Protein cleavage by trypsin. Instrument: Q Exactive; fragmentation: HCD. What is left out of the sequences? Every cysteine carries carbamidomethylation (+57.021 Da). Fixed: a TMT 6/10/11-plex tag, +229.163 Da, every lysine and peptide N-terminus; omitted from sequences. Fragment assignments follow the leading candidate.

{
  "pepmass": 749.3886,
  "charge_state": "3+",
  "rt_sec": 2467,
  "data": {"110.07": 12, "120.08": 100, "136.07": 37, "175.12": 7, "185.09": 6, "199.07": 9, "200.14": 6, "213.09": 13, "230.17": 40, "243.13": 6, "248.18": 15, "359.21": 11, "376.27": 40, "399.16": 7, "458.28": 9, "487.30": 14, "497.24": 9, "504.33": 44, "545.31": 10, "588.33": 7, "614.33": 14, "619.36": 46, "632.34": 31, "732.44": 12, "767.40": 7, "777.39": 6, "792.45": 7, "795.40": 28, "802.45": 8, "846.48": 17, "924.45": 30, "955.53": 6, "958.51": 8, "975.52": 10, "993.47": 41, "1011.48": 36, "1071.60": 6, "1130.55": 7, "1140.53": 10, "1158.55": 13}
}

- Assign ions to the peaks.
  376.27: y1 +K, 504.33: y2 +Q, 619.36: y3 +D, 732.44: y4 +L, 846.48: y5 +N, 975.52: y6 +E, 359.21: b1 +E, 458.28: b2 +V, 545.31: b3 +S, 632.34: b4 +S, 795.40: b5 +Y, 924.45: b6 +E, 1011.48: b7 +S, 1158.55: b8 +F, 487.30: y2-NH3, 958.51: y6-NH3, 614.33: b4-H2O, 777.39: b5-H2O, 993.47: b7-H2O, 1140.53: b8-H2O, 767.40: a5, 1130.55: a8, 243.13: internal LE, 120.08: F immonium, 136.07: Y immonium, 230.17: cleaved tag

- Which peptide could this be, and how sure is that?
  #1 EVSSYESFLENLDQK	99%